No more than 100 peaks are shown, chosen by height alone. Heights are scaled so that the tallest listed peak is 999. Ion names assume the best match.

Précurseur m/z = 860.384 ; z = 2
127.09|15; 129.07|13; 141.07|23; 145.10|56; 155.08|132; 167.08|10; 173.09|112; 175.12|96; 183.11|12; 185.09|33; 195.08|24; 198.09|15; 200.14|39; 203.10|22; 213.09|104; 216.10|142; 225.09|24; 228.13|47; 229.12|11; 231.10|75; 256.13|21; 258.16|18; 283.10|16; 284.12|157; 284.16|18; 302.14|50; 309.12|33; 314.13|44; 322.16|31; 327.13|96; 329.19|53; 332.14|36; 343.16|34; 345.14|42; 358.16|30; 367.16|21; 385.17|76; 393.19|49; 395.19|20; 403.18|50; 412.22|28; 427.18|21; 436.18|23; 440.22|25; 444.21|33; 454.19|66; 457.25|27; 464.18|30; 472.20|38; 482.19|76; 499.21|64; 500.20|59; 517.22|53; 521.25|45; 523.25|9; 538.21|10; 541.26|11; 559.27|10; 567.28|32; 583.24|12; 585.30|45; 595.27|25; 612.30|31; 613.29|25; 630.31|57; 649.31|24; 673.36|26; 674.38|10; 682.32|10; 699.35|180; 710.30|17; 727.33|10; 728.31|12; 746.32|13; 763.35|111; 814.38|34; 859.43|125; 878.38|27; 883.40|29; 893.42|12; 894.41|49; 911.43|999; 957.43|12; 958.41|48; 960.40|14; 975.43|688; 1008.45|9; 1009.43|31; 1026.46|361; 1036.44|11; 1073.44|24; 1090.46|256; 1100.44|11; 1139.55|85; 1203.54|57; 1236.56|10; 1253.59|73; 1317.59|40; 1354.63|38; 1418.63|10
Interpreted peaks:
175.12	y_1
322.16	y_2
393.19	y_3
521.25	y_4
649.31	y_5
763.35	y_6
878.38	y_7
975.43	y_8
1090.46	y_9
1203.54	y_10
1317.59	y_11
1418.63	y_12
173.09	b_2
302.14	b_3
403.18	b_4
517.22	b_5
630.31	b_6
258.16	y_2-CH4SO
457.25	y_4-CH4SO
699.35	y_6-CH4SO
746.32	y_6-NH3
814.38	y_7-CH4SO
911.43	y_8-CH4SO
958.41	y_8-NH3
1026.46	y_9-CH4SO
1073.44	y_9-NH3
1139.55	y_10-CH4SO
1253.59	y_11-CH4SO
1354.63	y_12-CH4SO
155.08	b_2-H2O
284.12	b_3-H2O
385.17	b_4-H2O
499.21	b_5-H2O
500.20	b_5-NH3
612.30	b_6-H2O
727.33	b_7-H2O
728.31	b_7-NH3
145.10	a_2
185.09	internal DP-CO
198.09	internal TN-H2O
200.14	internal NI-CO
203.10	internal TE-CO
213.09	internal DP
216.10	internal TN
228.13	internal NI
229.12	internal ID
231.10	internal TE
314.13	internal TET-H2O
327.13	internal PDN
332.14	internal TET
343.16	internal NID
345.14	internal ETN
440.22	internal NIDP
444.21	internal TNID
583.24	internal PDNQQ
Call: ATETNIDPDNQQAM(+15.99)R, probability 99%
Chemical formula: C67H110N22O29S
Calculated mass: 1718.7530 Da
Share of listed intensity explained: 81%
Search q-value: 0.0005
Taxon: Spodoptera frugiperda
Precursor neutral mass: 1718.753 Da

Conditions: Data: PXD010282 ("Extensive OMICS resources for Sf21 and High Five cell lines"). The study's record names Spodoptera frugiperda and Trichoplusia ni. The peptides come from proteins digested with trypsin. Peaks come from MaxQuant's processed lists, in which most multiply charged fragments are given as 1+.